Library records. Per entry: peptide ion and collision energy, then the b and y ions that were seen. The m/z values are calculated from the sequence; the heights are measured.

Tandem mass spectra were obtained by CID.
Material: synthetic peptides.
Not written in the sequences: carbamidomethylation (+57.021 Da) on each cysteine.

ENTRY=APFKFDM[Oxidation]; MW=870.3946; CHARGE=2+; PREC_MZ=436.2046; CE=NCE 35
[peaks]
moz=166.053 h=3 ann=y_1
moz=169.097 h=7 ann=b_2
moz=281.080 h=1 ann=y_2
moz=316.166 h=3 ann=b_3
moz=352.160 h=9 ann=y_5++
moz=400.686 h=100 ann=y_6++
moz=428.149 h=3 ann=y_3
moz=556.244 h=6 ann=y_4
moz=703.312 h=32 ann=y_5
moz=706.356 h=6 ann=b_6
moz=800.365 h=3 ann=y_6

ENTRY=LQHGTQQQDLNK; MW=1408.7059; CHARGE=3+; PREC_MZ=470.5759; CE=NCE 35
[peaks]
moz=147.113 h=5 ann=y_1
moz=242.150 h=5 ann=b_2
moz=261.156 h=17 ann=y_2
moz=269.143 h=5 ann=b_5++
moz=309.166 h=5 ann=y_5++
moz=333.172 h=31 ann=b_6++
moz=373.196 h=17 ann=y_6++
moz=374.240 h=43 ann=y_3
moz=379.209 h=31 ann=b_3
moz=397.201 h=38 ann=b_7++
moz=436.230 h=10 ann=b_4
moz=437.225 h=12 ann=y_7++
moz=461.230 h=43 ann=b_8++
moz=487.749 h=2 ann=y_8++
moz=489.267 h=74 ann=y_4
moz=516.259 h=7 ann=y_9++
moz=518.744 h=52 ann=b_9++
moz=537.278 h=19 ann=b_5
moz=575.286 h=17 ann=b_10++
moz=584.789 h=43 ann=y_10++
moz=617.325 h=100 ann=y_5
moz=632.307 h=38 ann=b_11++
moz=648.818 h=24 ann=y_11++
moz=665.337 h=36 ann=b_6
moz=745.384 h=50 ann=y_6
moz=793.395 h=10 ann=b_7

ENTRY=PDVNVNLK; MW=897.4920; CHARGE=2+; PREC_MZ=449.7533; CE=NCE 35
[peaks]
moz=147.113 h=7 ann=y_1
moz=213.087 h=63 ann=b_2
moz=260.197 h=8 ann=y_2
moz=294.179 h=1 ann=y_5++
moz=312.155 h=19 ann=b_3
moz=343.713 h=1 ann=y_6++
moz=374.240 h=17 ann=y_3
moz=401.227 h=3 ann=y_7++
moz=426.198 h=16 ann=b_4
moz=473.308 h=18 ann=y_4
moz=525.267 h=9 ann=b_5
moz=587.351 h=58 ann=y_5
moz=639.310 h=6 ann=b_6
moz=686.420 h=100 ann=y_6
moz=752.394 h=10 ann=b_7
moz=801.446 h=52 ann=y_7